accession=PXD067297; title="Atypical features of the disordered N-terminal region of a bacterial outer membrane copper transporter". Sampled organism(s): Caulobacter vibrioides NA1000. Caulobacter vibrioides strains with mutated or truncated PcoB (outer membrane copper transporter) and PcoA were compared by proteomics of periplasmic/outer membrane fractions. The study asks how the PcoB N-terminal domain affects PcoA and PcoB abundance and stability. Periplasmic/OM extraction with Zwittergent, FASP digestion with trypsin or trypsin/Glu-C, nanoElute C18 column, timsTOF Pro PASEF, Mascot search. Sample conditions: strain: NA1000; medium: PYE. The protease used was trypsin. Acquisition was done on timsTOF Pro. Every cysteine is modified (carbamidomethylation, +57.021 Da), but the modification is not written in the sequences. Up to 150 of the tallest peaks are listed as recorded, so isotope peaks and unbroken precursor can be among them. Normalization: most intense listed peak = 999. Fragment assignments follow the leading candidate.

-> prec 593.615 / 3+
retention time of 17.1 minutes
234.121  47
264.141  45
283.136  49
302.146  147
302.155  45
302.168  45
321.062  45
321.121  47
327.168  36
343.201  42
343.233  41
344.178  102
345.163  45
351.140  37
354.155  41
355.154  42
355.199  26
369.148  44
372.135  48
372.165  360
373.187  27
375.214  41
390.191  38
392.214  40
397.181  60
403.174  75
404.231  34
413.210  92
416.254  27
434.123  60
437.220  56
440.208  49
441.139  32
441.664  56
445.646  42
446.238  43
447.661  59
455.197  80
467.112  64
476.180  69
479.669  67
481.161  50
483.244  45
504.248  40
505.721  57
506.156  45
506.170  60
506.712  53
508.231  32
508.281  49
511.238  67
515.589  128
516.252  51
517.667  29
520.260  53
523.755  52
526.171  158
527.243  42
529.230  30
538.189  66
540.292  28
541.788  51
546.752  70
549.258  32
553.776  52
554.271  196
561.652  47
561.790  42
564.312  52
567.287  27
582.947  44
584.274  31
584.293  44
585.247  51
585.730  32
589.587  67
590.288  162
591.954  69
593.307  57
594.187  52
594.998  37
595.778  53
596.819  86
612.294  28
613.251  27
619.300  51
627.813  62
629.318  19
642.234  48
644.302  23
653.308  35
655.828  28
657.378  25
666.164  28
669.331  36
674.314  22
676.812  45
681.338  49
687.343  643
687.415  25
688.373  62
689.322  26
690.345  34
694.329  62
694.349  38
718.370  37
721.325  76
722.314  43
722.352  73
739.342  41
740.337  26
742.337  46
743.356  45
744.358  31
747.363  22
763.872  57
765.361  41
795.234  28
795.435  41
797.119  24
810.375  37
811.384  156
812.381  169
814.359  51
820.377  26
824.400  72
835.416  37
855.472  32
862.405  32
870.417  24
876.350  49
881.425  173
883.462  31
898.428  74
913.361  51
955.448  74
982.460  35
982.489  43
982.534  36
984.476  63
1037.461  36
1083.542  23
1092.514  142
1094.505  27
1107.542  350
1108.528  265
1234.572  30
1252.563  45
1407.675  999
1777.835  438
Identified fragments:
1407.675	y14
687.343	y7
372.165	b3
881.425	y9
590.288	y6
1092.514	b10
344.178	y7++
898.428	b8
955.448	b9
824.400	y8
546.752	b10++
763.872	y15-H2O++
553.776	y11++
516.252	y5-NH3
354.155	b3-H2O
669.331	y7-H2O
404.231	y4
508.231	b5-H2O
655.828	y13++
373.187	internal FPQ
Interpretation: AYHPGFPQGHPGEAASR, fairly confident, 90%
Modifications: none | Formula: C79H111N25O23 | Matched intensity: 30% | Bond coverage: 8 of 16 | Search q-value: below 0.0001 | Source protein: Trypsin-like peptidase (CCNA_00135, A0A0H3C3U5) | Protein's organism: Caulobacter vibrioides | Precursor neutral mass: 1777.823 Da | Order taken from the database: A1-H3, G5-F6, P7-Q8, G12-E13, A14-R17